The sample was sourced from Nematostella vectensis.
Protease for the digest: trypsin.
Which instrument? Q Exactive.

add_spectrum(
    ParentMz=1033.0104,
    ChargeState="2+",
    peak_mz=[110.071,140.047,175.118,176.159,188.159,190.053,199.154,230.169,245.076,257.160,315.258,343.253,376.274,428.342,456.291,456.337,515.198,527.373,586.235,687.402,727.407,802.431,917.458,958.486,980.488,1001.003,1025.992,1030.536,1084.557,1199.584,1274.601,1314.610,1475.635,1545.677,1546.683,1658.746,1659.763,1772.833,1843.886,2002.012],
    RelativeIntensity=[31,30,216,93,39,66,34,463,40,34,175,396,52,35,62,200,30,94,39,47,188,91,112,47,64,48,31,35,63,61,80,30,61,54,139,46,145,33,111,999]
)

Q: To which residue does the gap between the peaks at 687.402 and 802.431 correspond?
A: Gap of 115.029 observed, consistent with residue mass 115.027 for aspartate (D).

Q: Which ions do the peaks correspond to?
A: 175.118 y1 +R, 343.253 b1 +(+229.16)-I, 456.337 b2 +I, 527.373 b3 +A, 687.402 b4 +C(+57.02), 802.431 b5 +D, 917.458 b6 +D, 1030.536 b7 +L, 1274.601 b9 +ED, 257.160 y2-NH3, 456.291 y4-CH4SO, 727.407 y7-CH4SO, 1084.557 y10-CH4SO, 1199.584 y11-CH4SO, 1314.610 y12-CH4SO, 1545.677 y14-CH4SO, 315.258 a1, 428.342 a2, 1001.003 p-CH4SO 2+, 230.169 whole tag

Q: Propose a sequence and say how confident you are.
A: (+229.16)-IIAC(+57.02)DDLEDAAEM(+15.99)VVR (almost certain)

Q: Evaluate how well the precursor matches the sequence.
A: The mass error is -0.4 ppm, as the calculated m/z is 1033.0108.

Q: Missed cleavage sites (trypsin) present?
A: There are none.

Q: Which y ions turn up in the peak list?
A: y1.

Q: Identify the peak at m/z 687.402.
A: The peak at m/z 687.402 is b4: the first 4 residues (IIAC), charge 1+.